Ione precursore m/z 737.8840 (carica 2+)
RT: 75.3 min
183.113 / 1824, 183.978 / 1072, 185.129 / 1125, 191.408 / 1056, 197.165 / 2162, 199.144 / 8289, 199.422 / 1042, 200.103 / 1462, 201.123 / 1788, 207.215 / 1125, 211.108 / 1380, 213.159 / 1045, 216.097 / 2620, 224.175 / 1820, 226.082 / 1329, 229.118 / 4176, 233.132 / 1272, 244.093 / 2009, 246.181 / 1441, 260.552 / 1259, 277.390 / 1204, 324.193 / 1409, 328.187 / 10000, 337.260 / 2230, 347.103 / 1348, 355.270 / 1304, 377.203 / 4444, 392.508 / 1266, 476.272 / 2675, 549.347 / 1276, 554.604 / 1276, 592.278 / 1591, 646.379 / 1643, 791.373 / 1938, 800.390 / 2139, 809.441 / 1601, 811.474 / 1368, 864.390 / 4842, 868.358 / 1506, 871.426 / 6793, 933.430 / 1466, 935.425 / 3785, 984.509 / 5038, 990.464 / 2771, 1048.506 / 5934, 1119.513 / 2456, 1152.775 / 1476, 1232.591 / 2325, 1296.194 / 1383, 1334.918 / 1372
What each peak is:
y2 +VK: 246.181
y7: 864.390
y8 +A: 935.425
y9 +L: 1048.506
b2 +VV: 199.144
b3 +E: 328.187
y7-CH4SO: 800.390
y8-CH4SO: 871.426
y9-CH4SO: 984.509
Suggested sequence: VVEVLANDNQM[Oxidation]VK
Match confidence: very high, 99%
Modifications: oxidation on M11 | Bond coverage: 6 of 12 | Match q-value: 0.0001 | Species: Chlorobaculum tepidum | Measured neutral mass: 1473.753 Da

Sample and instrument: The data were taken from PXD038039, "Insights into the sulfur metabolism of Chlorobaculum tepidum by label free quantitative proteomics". Taxonomy: Chlorobaculum tepidum TLS. Sample details: material: whole cell lysate; time: 40 hours post incubation. The digest was prepared with trypsin. Fragmentation technique: HCD.